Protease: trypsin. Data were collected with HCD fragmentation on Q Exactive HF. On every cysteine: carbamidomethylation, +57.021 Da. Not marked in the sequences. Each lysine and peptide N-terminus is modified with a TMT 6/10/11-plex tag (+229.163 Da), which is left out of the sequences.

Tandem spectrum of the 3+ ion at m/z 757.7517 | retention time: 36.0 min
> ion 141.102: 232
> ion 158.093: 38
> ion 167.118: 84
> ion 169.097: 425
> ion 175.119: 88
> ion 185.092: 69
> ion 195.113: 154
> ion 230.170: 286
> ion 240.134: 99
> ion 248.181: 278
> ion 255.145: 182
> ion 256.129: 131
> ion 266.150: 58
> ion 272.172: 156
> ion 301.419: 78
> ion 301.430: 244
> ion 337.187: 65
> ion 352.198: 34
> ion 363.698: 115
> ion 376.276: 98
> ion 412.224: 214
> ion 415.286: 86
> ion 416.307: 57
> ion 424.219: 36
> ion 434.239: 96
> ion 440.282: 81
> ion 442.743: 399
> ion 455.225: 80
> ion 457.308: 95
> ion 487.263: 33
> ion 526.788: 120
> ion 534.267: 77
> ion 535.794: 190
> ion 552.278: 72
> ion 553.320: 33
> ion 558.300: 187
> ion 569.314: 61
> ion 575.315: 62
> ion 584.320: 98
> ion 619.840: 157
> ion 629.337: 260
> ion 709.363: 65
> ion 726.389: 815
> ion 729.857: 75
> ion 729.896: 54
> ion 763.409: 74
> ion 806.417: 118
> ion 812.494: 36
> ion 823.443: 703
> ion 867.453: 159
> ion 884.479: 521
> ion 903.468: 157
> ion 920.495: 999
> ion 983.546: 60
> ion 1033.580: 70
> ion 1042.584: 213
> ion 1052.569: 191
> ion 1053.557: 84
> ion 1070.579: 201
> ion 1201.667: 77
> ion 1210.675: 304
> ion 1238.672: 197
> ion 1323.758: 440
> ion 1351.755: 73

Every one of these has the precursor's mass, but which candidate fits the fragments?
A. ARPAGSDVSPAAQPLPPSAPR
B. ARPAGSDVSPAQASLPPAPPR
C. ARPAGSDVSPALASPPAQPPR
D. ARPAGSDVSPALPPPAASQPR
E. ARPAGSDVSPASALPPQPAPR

Option D: ARPAGSDVSPALPPPAASQPR. Matched fragment ions of the b and y series: 13 for A, 13 for B, 15 for C, 22 for D and 13 for E.

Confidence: very high
Labelled peaks:
- 141.102: internal PA-CO
- 158.093: y1-NH3
- 167.118: internal PP-CO
- 169.097: internal PA
- 175.119: y1
- 185.092: internal SP
- 195.113: internal PP
- 230.170: tag ion
- 240.134: internal PAA
- 255.145: y2-NH3
- 256.129: internal SPA
- 266.150: internal PPA
- 272.172: y2
- 337.187: internal PPAA
- 363.698: y7++
- 412.224: y8++
- 424.219: internal PPAAS
- 434.239: internal PPPAA
- 440.282: b2-NH3
- 442.743: b7++
- 455.225: internal PAASQ
- 457.308: b2
- 487.263: y4
- 526.788: b9-H2O++
- 535.794: b9++
- 552.278: internal PPAASQ
- 558.300: y5
- 575.315: b10-H2O++
- 584.320: b10++
- 619.840: b11++
- 629.337: y6
- 709.363: y7-NH3
- 726.389: y7
- 806.417: y8-NH3
- 823.443: y8
- 867.453: b7-NH3
- 884.479: b7
- 903.468: y9-NH3
- 920.495: y9
- 983.546: b8
- 1033.580: y10
- 1042.584: a9
- 1052.569: b9-H2O
- 1053.557: b9-NH3
- 1070.579: b9
- 1201.667: y12
- 1210.675: a11
- 1238.672: b11
- 1323.758: a12
- 1351.755: b12